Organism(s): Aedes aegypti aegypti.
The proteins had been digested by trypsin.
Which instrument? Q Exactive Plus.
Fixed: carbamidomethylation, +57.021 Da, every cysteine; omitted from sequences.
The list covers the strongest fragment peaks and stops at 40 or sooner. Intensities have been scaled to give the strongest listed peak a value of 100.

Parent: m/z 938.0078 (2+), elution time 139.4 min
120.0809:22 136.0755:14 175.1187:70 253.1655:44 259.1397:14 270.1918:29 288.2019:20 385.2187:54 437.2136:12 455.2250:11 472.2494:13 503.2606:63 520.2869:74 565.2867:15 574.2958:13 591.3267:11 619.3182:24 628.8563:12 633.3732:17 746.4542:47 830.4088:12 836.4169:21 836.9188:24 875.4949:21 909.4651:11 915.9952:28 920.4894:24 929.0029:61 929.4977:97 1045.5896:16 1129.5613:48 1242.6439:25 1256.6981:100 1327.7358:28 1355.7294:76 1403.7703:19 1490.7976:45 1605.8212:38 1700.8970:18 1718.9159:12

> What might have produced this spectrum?
- LRDSFPNGIELLPFTR [99%]

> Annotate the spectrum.
120.0809 imm(F), 175.1187 y1, 253.1655 b2-NH3, 259.1397 y2-NH3, 270.1918 b2, 385.2187 b3, 455.2250 b4-NH3, 472.2494 b4, 503.2606 y4-NH3, 520.2869 y4, 565.2867 b10^2+, 591.3267 a5, 619.3182 b5, 628.8563 y11^2+, 633.3732 y5, 746.4542 y6, 830.4088 b7, 875.4949 y7, 929.0029 parent-H2O^2+, 929.4977 parent-NH3^2+, 1129.5613 b10, 1242.6439 b11, 1256.6981 y11, 1327.7358 a12, 1355.7294 b12, 1403.7703 y12, 1490.7976 y13, 1605.8212 y14, 1700.8970 b15

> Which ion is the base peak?
m/z 1256.6981: y11, the last 11 residues (PNGIELLPFTR), charge 1+.